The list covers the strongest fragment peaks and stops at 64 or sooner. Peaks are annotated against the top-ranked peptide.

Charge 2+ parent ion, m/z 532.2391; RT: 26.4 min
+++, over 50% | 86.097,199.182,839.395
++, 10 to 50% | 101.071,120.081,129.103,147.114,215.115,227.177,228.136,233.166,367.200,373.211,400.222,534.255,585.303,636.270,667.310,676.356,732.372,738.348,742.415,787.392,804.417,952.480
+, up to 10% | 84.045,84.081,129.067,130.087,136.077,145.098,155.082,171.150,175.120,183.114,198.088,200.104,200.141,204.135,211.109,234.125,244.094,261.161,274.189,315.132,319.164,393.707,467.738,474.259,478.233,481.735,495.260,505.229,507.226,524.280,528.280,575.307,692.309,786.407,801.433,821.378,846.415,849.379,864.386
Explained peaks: imm L/I 86.097, y6 636.270, y1-H2O 129.103, a2 101.071, y1 147.114, y2 204.135, b2 129.067, y5 505.229, y3 319.164, b4 315.132, y1-NH3 130.087, y8 864.386, b3 200.104, imm E-H2O 84.045, imm K-NH3 84.081
Matches:
1. AGADIMGEN(deam)GK - high, 95%
Modified residues: deamidation on N9
Calculated monoisotopic mass: 1062.4652 Da
Precursor mass error: -1.4 ppm
Explained intensity: 22%
Backbone bonds with an ion: 8 of 10
Organism: Prevotella intermedia

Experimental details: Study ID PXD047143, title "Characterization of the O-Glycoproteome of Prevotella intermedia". This sample is of Prevotella intermedia ATCC 25611 = DSM 20706 origin. Sample conditions: strain: ATCC 25611. enzyme=trypsin. For these measurements the instrument was Orbitrap Fusion Lumos.